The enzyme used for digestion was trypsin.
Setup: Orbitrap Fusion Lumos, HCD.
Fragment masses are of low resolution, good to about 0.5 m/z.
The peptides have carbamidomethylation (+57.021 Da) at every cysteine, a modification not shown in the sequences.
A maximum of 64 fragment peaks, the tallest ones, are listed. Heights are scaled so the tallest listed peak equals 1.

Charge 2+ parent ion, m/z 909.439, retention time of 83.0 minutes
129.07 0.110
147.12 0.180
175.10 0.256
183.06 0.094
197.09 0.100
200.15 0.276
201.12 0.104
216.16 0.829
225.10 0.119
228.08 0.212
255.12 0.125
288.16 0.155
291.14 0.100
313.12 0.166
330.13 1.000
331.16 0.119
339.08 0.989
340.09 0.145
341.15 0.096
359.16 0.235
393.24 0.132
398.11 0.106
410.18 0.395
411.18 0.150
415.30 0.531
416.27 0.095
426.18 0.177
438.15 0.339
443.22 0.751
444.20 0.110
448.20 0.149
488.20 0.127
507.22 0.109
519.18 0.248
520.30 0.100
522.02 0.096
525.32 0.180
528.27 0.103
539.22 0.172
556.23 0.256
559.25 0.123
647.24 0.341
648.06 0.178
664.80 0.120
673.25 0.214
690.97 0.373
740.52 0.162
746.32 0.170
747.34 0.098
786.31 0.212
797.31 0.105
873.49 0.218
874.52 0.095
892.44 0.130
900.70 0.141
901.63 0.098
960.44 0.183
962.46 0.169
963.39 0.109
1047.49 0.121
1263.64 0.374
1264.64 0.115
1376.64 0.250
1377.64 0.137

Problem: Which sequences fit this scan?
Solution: [-17.0265]-QINVSTDDSEVKACLR
ID confidence: 0.99

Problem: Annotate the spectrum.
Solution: 175.10: y1, 197.09: a2, 225.10: b2, 288.16: y2, 339.08: b3, 410.18: a4, 438.15: b4, 448.20: y3, 507.22: b5-H2O, 519.18: y4, 520.30: y4+i, 525.32: b5, 539.22: y9(2+), 647.24: y5 or y11(2+), 690.97: y12(2+), 740.52: y13(2+), 746.32: y6, 747.34: y6+i, 797.31: y14(2+), 962.46: y8, 963.39: y8+i

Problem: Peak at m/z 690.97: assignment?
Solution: m/z: 690.97 | Ion: y12(2+) | Description: the last 12 residues (STDDSEVKACLR), charge 2+

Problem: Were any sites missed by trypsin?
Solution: Count: 1. Location: after K12.

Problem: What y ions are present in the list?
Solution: y1, y2, y3, y4, y6, y8, y9, y12, y13 and y14.

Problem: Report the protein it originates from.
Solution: U4/U6 small nuclear ribonucleoprotein Prp4 (Prpf4, Q9DAW6), residues 97 to 112.